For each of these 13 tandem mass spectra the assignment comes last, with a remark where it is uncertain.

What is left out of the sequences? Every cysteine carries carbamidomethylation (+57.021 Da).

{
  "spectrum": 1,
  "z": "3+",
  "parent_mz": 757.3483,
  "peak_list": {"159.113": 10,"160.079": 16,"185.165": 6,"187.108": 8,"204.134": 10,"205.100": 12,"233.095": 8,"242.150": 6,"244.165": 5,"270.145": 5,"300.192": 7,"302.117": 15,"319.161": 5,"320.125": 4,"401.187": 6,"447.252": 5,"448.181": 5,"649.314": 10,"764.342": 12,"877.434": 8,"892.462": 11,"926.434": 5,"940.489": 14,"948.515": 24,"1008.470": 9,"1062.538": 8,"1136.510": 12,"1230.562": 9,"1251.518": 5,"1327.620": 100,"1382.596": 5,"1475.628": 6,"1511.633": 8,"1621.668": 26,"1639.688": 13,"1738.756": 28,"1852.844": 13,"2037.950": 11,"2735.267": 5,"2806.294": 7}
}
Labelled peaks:
| m/z | ion |
|---|---|
| 204.134 | y2 |
| 319.161 | y3 |
| 447.252 | y4 |
| 649.314 | y6 |
| 764.342 | y7 |
| 877.434 | y8 |
| 1008.470 | y9 |
| 1382.596 | y12 |
| 1511.633 | y13 |
| 1639.688 | y14 |
| 1738.756 | y15 |
| 926.434 | y16(2+) |
| 2037.950 | y18 |
| 233.095 | b2 |
| 320.125 | b3 |
| 187.108 | y2-17 |
| 1251.518 | y11-17 |
| 1621.668 | y14-18 |
| 302.117 | b3-18 |
| 401.187 | b4-18 |
| 205.100 | a2 |
| 300.192 | int. SVL |
Potential peptides: {"MTSVLVQENMEMLDSDKDGK": 0.99}
Bond coverage: 14 of 19; Taxon: Nematostella vectensis; Precursor neutral mass: 2269.023 Da

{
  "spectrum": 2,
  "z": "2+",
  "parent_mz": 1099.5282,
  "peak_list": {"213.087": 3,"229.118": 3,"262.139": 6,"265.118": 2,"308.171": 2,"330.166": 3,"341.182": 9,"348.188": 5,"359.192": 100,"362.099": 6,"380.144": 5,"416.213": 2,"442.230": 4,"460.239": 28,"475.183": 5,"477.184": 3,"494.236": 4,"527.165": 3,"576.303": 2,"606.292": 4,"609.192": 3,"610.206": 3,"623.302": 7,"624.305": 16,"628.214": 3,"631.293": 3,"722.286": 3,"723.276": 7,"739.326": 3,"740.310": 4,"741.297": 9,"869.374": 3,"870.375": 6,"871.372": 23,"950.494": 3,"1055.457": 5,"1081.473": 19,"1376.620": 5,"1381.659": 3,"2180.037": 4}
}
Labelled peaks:
| m/z | ion |
|---|---|
| 348.188 | y3 |
| 576.303 | y5 |
| 950.494 | y9 |
| 1381.659 | y14 |
| 308.171 | b3 |
| 494.236 | b5 |
| 631.293 | b6 |
| 1376.620 | b15 |
Potential peptides: {"GIHGEHSVSTGADAGVFDISNK": 0.90}
Bond coverage: 8 of 21; Precursor neutral mass: 2197.042 Da

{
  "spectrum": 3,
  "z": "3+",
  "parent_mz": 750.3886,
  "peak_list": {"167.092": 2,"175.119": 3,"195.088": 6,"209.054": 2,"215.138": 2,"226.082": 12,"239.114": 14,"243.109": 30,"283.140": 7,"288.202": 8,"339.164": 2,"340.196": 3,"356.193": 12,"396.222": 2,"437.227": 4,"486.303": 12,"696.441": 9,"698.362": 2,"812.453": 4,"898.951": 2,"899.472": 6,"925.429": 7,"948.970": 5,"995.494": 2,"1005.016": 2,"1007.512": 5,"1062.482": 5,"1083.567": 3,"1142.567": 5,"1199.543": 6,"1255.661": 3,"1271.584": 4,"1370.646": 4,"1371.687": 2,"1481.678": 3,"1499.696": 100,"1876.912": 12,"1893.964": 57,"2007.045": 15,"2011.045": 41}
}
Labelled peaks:
| m/z | ion |
|---|---|
| 486.303 | y4 |
| 696.441 | y6 |
| 1083.567 | y10 |
| 1255.661 | y12 |
| 898.951 | y17(2+) |
| 1893.964 | y18 |
| 2007.045 | y19 |
| 243.109 | b2 |
| 356.193 | b3 |
| 226.082 | b2-17 |
| 339.164 | b3-17 |
| 283.140 | int. PAN |
| 340.196 | int. PNK |
| 396.222 | int. LPAN |
Potential peptides: {"NQLPANLQDTANGSEPLPNKK": 0.90}
Bond coverage: 7 of 20; Taxon: Nematostella vectensis; Precursor neutral mass: 2248.144 Da

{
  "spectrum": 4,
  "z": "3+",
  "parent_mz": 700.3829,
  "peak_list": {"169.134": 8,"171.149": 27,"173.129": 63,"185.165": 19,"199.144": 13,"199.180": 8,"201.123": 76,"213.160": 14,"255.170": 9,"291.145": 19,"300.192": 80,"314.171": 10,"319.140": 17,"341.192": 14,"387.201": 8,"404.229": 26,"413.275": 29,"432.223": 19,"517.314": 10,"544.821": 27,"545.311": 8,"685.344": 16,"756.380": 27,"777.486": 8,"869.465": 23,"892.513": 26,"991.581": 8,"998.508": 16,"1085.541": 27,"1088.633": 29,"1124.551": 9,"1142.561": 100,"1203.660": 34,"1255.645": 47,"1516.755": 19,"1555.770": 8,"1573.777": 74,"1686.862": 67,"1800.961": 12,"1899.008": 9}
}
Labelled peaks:
| m/z | ion |
|---|---|
| 341.192 | y3 |
| 685.344 | y6 |
| 756.380 | y7 |
| 869.465 | y8 |
| 998.508 | y9 |
| 1085.541 | y10 |
| 1142.561 | y11 |
| 1255.645 | y12 |
| 1516.755 | y15 |
| 1573.777 | y16 |
| 1686.862 | y17 |
| 1899.008 | y19 |
| 201.123 | b2 |
| 300.192 | b3 |
| 413.275 | b4 |
| 1124.551 | y11-18 |
| 1555.770 | y16-18 |
| 173.129 | a2 |
| 185.165 | int. IV-28 |
| 213.160 | int. IV |
| 314.171 | int. ELA |
| 319.140 | int. GGGF |
Potential peptides: {"SIVIIGGGFLGSELACALGHK": 0.99}
Bond coverage: 13 of 20; Taxon: Nematostella vectensis; Precursor neutral mass: 2098.127 Da

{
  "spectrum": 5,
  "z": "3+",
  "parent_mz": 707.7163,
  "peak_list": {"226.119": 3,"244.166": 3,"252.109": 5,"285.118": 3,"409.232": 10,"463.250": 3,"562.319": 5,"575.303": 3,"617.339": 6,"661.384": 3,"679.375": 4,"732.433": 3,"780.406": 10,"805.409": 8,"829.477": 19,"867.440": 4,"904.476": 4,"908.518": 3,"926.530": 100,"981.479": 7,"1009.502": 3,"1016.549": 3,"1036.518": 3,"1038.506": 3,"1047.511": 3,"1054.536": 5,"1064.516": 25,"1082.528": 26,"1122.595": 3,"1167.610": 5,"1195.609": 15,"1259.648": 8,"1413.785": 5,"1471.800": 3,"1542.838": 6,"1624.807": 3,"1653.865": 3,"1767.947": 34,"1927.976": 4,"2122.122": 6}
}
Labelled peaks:
| m/z | ion |
|---|---|
| 463.250 | y5 |
| 562.319 | y6 |
| 661.384 | y7 |
| 732.433 | y8 |
| 829.477 | y9 |
| 926.530 | y10 |
| 617.339 | b5 |
| 780.406 | b6 |
| 867.440 | b7 |
| 981.479 | b8 |
| 1082.528 | b9 |
| 1195.609 | b10 |
| 908.518 | y10-18 |
| 1064.516 | b9-18 |
| 1054.536 | a9 |
| 1167.610 | a10 |
Potential peptides: {"SRPYLYSNTLPPAVVGSATK": 0.99}
Bond coverage: 11 of 19; Taxon: Nematostella vectensis; Precursor neutral mass: 2120.127 Da

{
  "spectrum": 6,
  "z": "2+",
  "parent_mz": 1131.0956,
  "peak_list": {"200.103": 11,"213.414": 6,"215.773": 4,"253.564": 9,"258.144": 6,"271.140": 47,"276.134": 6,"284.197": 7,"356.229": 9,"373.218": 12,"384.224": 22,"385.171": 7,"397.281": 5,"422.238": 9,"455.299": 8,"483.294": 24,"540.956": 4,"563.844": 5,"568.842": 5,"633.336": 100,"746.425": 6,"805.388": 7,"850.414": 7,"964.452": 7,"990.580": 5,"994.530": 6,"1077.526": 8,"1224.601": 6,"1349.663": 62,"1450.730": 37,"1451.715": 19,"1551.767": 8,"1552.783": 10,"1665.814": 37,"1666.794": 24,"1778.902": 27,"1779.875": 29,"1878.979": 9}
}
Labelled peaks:
| m/z | ion |
|---|---|
| 373.218 | y3 |
| 633.336 | y5 |
| 746.425 | y6 |
| 994.530 | y8 |
| 1349.663 | y11 |
| 1450.730 | y12 |
| 1551.767 | y13 |
| 1665.814 | y14 |
| 1778.902 | y15 |
| 200.103 | b2 |
| 271.140 | b3 |
| 384.224 | b4 |
| 483.294 | b5 |
| 356.229 | a4 |
| 455.299 | a5 |
| 284.197 | int. ALV |
| 397.281 | int. ALVL |
| 1552.783 | y13+i |
Potential peptides: {"AQALVLNTTPEETFIPYPTR": 0.99}
Bond coverage: 12 of 19; Taxon: Nematostella vectensis; Precursor neutral mass: 2260.177 Da

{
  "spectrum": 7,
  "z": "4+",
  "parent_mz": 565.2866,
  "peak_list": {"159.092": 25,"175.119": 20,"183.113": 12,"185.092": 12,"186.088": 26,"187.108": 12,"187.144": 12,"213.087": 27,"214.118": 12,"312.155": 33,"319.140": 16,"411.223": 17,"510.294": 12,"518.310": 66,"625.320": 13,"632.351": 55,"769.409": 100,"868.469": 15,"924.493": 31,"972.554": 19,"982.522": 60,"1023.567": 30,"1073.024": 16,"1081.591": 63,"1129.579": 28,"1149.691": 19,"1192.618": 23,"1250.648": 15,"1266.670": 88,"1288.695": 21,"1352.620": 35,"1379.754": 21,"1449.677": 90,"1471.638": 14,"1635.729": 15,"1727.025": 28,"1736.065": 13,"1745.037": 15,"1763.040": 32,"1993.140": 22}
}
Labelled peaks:
| m/z | ion |
|---|---|
| 1352.620 | y11 |
| 1449.677 | y12 |
| 1635.729 | y13 |
| 1073.024 | y18(2+) |
| 159.092 | Imm-W |
Potential peptides: {"IPDVVVWPHCHDEVESIVK": 0.60}
Precursor neutral mass: 2257.117 Da

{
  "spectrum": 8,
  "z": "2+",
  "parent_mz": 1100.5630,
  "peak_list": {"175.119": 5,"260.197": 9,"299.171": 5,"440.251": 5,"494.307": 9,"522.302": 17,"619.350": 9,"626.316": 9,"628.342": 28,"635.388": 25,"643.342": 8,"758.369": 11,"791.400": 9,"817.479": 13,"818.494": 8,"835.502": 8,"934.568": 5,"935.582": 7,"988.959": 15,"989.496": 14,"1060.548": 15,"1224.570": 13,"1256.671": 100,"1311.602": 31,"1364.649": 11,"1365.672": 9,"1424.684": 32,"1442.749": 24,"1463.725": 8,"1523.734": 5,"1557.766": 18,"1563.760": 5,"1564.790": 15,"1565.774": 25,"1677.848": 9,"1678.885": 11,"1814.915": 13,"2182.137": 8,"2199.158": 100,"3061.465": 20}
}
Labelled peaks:
| m/z | ion |
|---|---|
| 260.197 | y2 |
| 817.479 | y7 |
| 989.496 | y9 |
| 1060.548 | y10 |
| 1256.671 | y12 |
| 1442.749 | y13 |
| 1557.766 | y14 |
| 643.342 | b7 |
| 758.369 | b8 |
| 440.251 | b5-18 |
| 626.316 | b7-17 |
| 299.171 | int. LNA |
Potential peptides: {"SGSILNADWPVAGDVDETLLK": 0.90}
Bond coverage: 7 of 20; Taxon: Nematostella vectensis; Precursor neutral mass: 2199.111 Da

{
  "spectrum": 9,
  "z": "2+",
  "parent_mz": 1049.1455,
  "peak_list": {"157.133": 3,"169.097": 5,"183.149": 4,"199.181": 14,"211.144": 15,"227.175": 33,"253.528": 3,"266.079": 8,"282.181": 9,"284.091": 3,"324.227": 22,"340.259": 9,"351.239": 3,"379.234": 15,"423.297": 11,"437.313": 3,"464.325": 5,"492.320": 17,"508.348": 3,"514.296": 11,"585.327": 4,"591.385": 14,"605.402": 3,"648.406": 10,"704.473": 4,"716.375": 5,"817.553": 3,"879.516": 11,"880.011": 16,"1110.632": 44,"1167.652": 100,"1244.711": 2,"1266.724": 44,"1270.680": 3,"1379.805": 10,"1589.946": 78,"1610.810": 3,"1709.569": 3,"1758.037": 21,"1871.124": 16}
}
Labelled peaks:
| m/z | ion |
|---|---|
| 514.296 | y4 |
| 585.327 | y5 |
| 716.375 | y6 |
| 1110.632 | y10 |
| 1167.652 | y11 |
| 1266.724 | y12 |
| 1379.805 | y13 |
| 1589.946 | y15 |
| 1758.037 | y17 |
| 879.516 | y17(2+) |
| 1871.124 | y18 |
| 227.175 | b2 |
| 340.259 | b3 |
| 437.313 | b4 |
| 508.348 | b5 |
| 605.402 | b6 |
| 199.181 | a2 |
| 169.097 | int. PA |
| 183.149 | int. LP-28 |
| 211.144 | int. LP |
| 282.181 | int. LPA |
| 324.227 | int. ILP |
| 379.234 | int. LPAP |
| 423.297 | int. PLLV |
| 492.320 | int. PAPLL |
| 591.385 | int. PAPLLV |
| 880.011 | y17(2+)+i |
Potential peptides: {"IILPAPLLVGPALIMAPLER": 0.99}
Bond coverage: 12 of 19; Taxon: Nematostella vectensis; Precursor neutral mass: 2096.276 Da

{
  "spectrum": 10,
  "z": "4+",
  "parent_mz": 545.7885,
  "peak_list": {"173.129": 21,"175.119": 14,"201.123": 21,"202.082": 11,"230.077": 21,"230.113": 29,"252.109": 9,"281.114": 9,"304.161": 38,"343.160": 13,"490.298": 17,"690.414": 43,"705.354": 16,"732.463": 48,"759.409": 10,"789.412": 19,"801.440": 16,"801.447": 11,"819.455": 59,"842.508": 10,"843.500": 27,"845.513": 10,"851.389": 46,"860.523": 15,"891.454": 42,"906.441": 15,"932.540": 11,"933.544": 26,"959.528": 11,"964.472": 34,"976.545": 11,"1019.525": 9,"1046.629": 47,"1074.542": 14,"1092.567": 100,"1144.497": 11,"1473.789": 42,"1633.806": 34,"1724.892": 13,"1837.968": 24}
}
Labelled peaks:
| m/z | ion |
|---|---|
| 490.298 | y4 |
| 690.414 | y6 |
| 819.455 | y7 |
| 932.540 | y8 |
| 1473.789 | y13 |
| 1724.892 | y15 |
| 1837.968 | y16 |
| 230.077 | b2 |
| 343.160 | b3 |
| 801.447 | y7-18 |
| 202.082 | a2 |
Potential peptides: {"NDIINHPTSQQIESLTNKK": 0.90}
Bond coverage: 8 of 18; Taxon: Nematostella vectensis; Precursor neutral mass: 2179.125 Da

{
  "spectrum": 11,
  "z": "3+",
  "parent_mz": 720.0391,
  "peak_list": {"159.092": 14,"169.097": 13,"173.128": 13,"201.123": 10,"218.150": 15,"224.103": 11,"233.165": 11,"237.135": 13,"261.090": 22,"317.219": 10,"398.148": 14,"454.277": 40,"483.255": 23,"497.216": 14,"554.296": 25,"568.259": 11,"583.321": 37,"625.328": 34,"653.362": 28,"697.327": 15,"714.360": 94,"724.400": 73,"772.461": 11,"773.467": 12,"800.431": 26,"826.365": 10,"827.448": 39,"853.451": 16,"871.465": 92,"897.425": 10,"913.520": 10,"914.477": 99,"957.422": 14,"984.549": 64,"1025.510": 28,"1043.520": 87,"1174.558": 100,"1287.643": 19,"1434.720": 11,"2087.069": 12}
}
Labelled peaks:
| m/z | ion |
|---|---|
| 218.150 | y2 |
| 317.219 | y3 |
| 454.277 | y4 |
| 583.321 | y5 |
| 714.360 | y6 |
| 827.448 | y7 |
| 914.477 | y8 |
| 1043.520 | y9 |
| 1174.558 | y10 |
| 1287.643 | y11 |
| 1434.720 | y12 |
| 2087.069 | y19 |
| 169.097 | b2 |
| 554.296 | b6 |
| 625.328 | b7 |
| 724.400 | b8 |
| 871.465 | b9 |
| 984.549 | b10 |
| 201.123 | y2-17 |
| 697.327 | y6-17 |
| 1025.510 | y9-18 |
| 853.451 | b9-18 |
| 237.135 | int. HV |
| 261.090 | int. ME |
| 398.148 | int. MEH |
| 483.255 | int. PGSIQ |
| 497.216 | int. MEHV |
Potential peptides: {"APGSIQAVFIMESIMEHVAK": 0.99}
Bond coverage: 15 of 19; Taxon: Nematostella vectensis; Precursor neutral mass: 2157.095 Da

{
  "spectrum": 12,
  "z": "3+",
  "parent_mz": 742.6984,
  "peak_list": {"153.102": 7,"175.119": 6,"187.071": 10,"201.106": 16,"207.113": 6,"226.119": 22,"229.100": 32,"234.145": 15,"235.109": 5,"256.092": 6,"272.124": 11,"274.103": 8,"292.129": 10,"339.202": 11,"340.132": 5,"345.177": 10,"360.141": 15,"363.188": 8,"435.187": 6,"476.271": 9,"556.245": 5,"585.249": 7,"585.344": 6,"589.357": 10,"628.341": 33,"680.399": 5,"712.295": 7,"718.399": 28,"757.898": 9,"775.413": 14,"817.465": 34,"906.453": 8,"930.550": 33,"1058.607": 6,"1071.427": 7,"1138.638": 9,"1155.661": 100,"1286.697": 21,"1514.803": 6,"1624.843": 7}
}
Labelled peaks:
| m/z | ion |
|---|---|
| 234.145 | y2 |
| 363.188 | y3 |
| 476.271 | y4 |
| 589.357 | y5 |
| 718.399 | y6 |
| 817.465 | y7 |
| 930.550 | y8 |
| 1058.607 | y9 |
| 1155.661 | y10 |
| 1286.697 | y11 |
| 1514.803 | y13 |
| 757.898 | y13(2+) |
| 187.071 | b2 |
| 274.103 | b3 |
| 712.295 | b6 |
| 1071.427 | b9 |
| 345.177 | y3-18 |
| 1138.638 | y10-17 |
| 1624.843 | y14-18 |
| 256.092 | b3-18 |
| 201.106 | int. PM-28 |
| 207.113 | int. SF-28 |
| 226.119 | int. QP |
| 229.100 | int. PM |
| 235.109 | int. SF |
| 292.129 | int. YQ |
| 339.202 | int. PQL |
| 360.141 | int. PMM |
| 585.249 | int. PMMPQ |
| 680.399 | int. PQLVEL |
Potential peptides: {"GESFYQPMMPQLVELLESK": 0.99}
Bond coverage: 13 of 18; Taxon: Nematostella vectensis; Precursor neutral mass: 2225.073 Da

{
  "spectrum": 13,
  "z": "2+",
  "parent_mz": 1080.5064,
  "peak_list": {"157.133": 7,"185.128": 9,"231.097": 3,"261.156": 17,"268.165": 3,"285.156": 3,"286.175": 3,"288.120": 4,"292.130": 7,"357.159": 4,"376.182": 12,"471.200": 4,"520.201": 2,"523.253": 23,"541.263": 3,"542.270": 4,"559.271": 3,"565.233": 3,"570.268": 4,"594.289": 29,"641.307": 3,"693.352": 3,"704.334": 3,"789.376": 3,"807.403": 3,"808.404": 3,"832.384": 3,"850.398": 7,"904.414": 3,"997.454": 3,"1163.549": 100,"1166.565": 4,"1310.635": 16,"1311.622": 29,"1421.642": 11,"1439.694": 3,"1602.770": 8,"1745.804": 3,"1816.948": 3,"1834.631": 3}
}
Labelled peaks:
| m/z | ion |
|---|---|
| 261.156 | y2 |
| 376.182 | y3 |
| 523.253 | y4 |
| 594.289 | y5 |
| 693.352 | y6 |
| 807.403 | y7 |
| 1163.549 | y10 |
| 1310.635 | y11 |
| 1745.804 | y15 |
| 185.128 | b2 |
| 286.175 | b3 |
| 559.271 | b6 |
| 850.398 | b8 |
| 997.454 | b9 |
| 789.376 | y7-18 |
| 1421.642 | y12-17 |
| 268.165 | b3-18 |
| 541.263 | b6-18 |
| 704.334 | b7-18 |
| 832.384 | b8-18 |
| 157.133 | a2 |
| 231.097 | int. TE |
| 285.156 | int. NVA |
| 288.120 | int. TEG |
| 292.130 | int. YQ |
| 357.159 | int. PMQ |
| 471.200 | int. PMQN |
| 570.268 | int. PMQNV |
| 641.307 | int. PMQNVA |
| 808.404 | y7+i |
Potential peptides: {"AITEGSYQFPMQNVAFDNK": 0.99}
Bond coverage: 12 of 18; Taxon: Nematostella vectensis; Precursor neutral mass: 2158.998 Da

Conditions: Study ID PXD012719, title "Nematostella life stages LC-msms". The material is from Nematostella vectensis. The study compares proteomes, especially toxin abundances, across life stages of the sea anemone Nematostella vectensis. Unfertilized eggs (4 replicates) were re-run separately from other stages to avoid carry-over of abundant adult toxins, and one adult female sample was re-run for comparability with the earlier dataset. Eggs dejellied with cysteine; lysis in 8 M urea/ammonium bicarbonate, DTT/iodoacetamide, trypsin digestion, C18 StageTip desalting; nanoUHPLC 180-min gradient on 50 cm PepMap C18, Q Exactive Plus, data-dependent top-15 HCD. The proteins were cleaved with trypsin. Peaks come from MaxQuant's processed lists, in which most multiply charged fragments are given as 1+.